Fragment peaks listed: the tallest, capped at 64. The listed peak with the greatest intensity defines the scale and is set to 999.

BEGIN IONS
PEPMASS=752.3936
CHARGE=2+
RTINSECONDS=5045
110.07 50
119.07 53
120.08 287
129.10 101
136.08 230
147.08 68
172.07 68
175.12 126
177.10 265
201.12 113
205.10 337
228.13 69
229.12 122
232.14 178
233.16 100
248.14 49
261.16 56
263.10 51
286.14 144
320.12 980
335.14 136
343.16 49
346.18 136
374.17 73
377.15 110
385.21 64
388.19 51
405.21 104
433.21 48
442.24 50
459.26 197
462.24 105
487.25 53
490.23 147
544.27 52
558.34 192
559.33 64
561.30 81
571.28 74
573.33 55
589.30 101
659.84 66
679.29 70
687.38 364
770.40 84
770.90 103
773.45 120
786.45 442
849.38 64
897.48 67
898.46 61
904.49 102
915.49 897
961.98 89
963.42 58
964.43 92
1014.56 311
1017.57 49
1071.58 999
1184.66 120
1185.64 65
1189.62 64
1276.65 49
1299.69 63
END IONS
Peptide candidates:
- GFDLGVEVEVLNGR: almost certain, 99%
Modified residues: none
Formula: C66H106N18O22
Monoisotopic mass: 1502.7729 Da
Error: -0.2 ppm
Share of listed intensity explained: 75%
Bonds covered: 12 of 13
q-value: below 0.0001
Species: Paracoccus denitrificans
Order not fixed by the main ion series: G1-F2
Assigned peaks: 120.08 -> Imm-F | 172.07 -> internal-NG | 175.12 -> y1 | 177.10 -> a2 | 201.12 -> internal-DL-CO | 205.10 -> b2 | 229.12 -> internal-DL | 232.14 -> y2 | 263.10 -> internal-FD | 286.14 -> internal-DLG | 320.12 -> b3 | 346.18 -> y3 | 385.21 -> internal-DLGV | 405.21 -> a4 | 433.21 -> b4 | 442.24 -> y4-NH3 | 459.26 -> y4 | 462.24 -> a5 | 490.23 -> b5 | 558.34 -> y5 | 561.30 -> a6 | 571.28 -> b6-H2O | 589.30 -> b6 | 687.38 -> y6 | 786.45 -> y7 | 897.48 -> y8-H2O | 898.46 -> y8-NH3 | 915.49 -> y8 | 1014.56 -> y9 | 1071.58 -> y10 | 1184.66 -> y11 | 1299.69 -> y12
Probable second peptide in the scan: INSGDLMSIAEVVR, 2+, precursor 752.39. Ions: 228.13 -> b2 | 573.33 -> y5 | 773.45 -> y7 | 904.49 -> y8 | 1017.57 -> y9 | 1189.62 -> y11

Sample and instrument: The sample was sourced from Paracoccus denitrificans SD1. Recorded for this sample: material: cells. Peptides were generated by digestion with trypsin. Data were collected with HCD fragmentation on Orbitrap Exploris 480.